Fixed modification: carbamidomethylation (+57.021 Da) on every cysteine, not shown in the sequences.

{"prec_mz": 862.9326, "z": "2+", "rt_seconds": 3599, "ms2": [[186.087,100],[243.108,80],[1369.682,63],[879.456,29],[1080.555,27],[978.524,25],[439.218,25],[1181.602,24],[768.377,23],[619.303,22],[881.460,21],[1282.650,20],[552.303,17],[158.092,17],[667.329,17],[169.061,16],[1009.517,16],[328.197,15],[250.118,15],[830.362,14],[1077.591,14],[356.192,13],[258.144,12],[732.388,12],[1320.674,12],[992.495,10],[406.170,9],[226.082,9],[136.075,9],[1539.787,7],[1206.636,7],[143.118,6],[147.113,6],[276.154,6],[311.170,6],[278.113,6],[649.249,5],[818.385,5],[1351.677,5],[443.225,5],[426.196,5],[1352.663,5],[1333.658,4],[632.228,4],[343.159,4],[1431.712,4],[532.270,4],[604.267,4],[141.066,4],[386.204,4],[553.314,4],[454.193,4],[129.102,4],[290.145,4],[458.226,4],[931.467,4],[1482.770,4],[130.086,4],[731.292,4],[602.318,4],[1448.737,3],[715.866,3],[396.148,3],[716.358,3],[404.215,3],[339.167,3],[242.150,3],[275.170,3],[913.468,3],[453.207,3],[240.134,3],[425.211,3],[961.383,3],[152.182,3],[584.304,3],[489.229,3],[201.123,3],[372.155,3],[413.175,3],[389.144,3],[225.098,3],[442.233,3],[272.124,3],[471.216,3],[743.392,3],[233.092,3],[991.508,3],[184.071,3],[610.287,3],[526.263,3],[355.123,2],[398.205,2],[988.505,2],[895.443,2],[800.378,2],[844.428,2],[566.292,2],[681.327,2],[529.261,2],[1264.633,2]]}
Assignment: NAGISTTAQLTDIYEK
ID confidence: 90%
Chemical formula: C74H121N19O28; Monoisotopic mass: 1723.8628 Da; Bonds covered: 14 of 15; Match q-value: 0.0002; Observed mass: 1723.851 Da
Fragment annotation:
147.113	y1
276.154	y2
439.218	y3
552.303	y4
667.329	y5
768.377	y6
881.460	y7
1009.517	y8
1080.555	y9
1181.602	y10
1282.650	y11
1369.682	y12
1482.770	y13
1539.787	y14
186.087	b2
243.108	b3
356.192	b4
443.225	b5
716.358	b8
129.102	y1-H2O
130.086	y1-NH3
258.144	y2-H2O
991.508	y8-H2O
992.495	y8-NH3
532.270	y9-NH3^2+
1264.633	y11-H2O
1351.677	y12-H2O
1352.663	y12-NH3
169.061	b2-NH3
225.098	b3-H2O
226.082	b3-NH3
339.167	b4-NH3
425.211	b5-H2O
426.196	b5-NH3
526.263	b6-H2O
1431.712	b14-H2O
158.092	a2
328.197	a4
201.123	internal IS
242.150	internal QL
458.226	internal QLTD
136.075	immonium Y
Apparently also in the isolation window: NYQNEVVFLSQEQK/2 at m/z 863.42, with y2 275.170, b2 278.113, y3 404.215, b3 406.170, y5 619.303, y6 732.388, y7 879.456, y8 978.524, y9 1077.591, y10 1206.636, y11 1320.674, y12 1448.737

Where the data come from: Sample source (organism): Segatella baroniae B14. The sample: strain: B14; material: cells; medium: M2-B. Enzymatic digestion was performed using trypsin. Instrument and fragmentation method: Q Exactive HF, HCD.